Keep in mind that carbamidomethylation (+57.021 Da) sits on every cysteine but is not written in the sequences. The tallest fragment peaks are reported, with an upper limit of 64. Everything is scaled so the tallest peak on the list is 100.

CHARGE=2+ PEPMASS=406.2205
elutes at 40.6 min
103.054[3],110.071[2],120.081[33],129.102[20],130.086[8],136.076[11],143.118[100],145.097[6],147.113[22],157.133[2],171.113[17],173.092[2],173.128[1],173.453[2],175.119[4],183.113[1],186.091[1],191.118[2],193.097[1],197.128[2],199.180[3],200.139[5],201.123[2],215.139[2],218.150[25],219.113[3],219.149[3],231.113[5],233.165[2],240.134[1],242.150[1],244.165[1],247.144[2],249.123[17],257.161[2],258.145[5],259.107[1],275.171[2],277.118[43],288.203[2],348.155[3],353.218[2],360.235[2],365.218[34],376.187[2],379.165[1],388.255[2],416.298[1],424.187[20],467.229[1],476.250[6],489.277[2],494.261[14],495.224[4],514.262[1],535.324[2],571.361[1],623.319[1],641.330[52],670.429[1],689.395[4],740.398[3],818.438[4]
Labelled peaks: 147.113 y1 +K; 218.150 y2 +A; 365.218 y3 +F; 494.261 y4 +E; 641.330 y5 +F; 740.398 y6 +V; 171.113 b2 +AV; 129.102 y1-H2O; 130.086 y1-NH3; 200.139 y2-H2O; 201.123 y2-NH3; 476.250 y4-H2O; 623.319 y5-H2O; 143.118 a2; 191.118 FA-CO internal; 219.113 FA internal; 219.149 VF-CO internal; 247.144 VF internal; 249.123 FE-CO internal; 259.107 FE-H2O internal; 277.118 FE internal; 348.155 EFA internal; 376.187 VFE internal; 424.187 FEF internal; 495.224 FEFA internal; 120.081 Imm-F
Best hit: AVFEFAK
Assignment confidence: secure, 99%
Lower-ranked matches: none
Chemical formula: C40H58N8O10
Explained intensity: 83%
Cleavages seen: 6 of 6
Measured neutral mass: 810.426 Da
Order taken from the database: none

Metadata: Organisms in this study: Sulfurospirillum multivorans and Sulfurospirillum cavolei NBRC 109482. The sample: material: cells; extract: crude extract, short SDS gel cleanup. Protease used: trypsin. Recorded with HCD fragmentation (instrument: Orbitrap Fusion).